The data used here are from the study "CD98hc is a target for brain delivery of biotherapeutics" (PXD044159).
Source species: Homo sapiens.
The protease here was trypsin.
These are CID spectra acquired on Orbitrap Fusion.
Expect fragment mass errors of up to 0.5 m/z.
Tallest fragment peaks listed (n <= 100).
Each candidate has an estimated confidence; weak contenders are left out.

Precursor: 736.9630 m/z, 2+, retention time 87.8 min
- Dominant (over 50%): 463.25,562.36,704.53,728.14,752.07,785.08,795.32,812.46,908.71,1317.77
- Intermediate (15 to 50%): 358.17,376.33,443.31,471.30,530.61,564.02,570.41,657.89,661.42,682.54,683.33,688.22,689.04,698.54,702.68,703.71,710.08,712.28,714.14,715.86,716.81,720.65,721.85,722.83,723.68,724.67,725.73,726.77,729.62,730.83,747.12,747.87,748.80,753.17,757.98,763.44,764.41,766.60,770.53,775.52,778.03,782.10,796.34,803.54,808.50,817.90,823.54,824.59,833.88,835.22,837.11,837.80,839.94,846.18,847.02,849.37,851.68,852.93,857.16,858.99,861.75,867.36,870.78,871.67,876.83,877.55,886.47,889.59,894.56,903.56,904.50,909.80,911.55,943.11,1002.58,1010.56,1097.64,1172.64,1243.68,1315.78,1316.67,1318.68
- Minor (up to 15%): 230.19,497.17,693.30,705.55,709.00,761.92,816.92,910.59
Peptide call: [+229.1629]-AGLVQNVVSK[+229.1629] [99%]
Modified residues: a TMT 6/10/11-plex tag on the N-terminus and a TMT 6/10/11-plex tag on K10
Chemical formula: C60[13C]8H119N15[15N]2O18
Calculated monoisotopic mass: 1471.9128 Da
Mass error: -0.9 ppm
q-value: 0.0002
Source protein: Solute carrier family 22 member 23 (SLC22A23, A1A5C7)
Protein positions: 209-218
Organism: Homo sapiens
Order not shown by the fragments: none
Matched peaks:
376.33,y1
463.25,y2
562.36,y3
661.42,y4
775.52,y5
903.56,y6
1002.58,y7
1172.64,y9
358.17,b2
471.30,b3
570.41,b4
698.54,b5
812.46,b6
911.55,b7
1010.56,b8
1097.64,b9
886.47,y6-NH3
894.56,b7-NH3
443.31,a3
728.14,prec-H2O²⁺
904.50,y6 isotope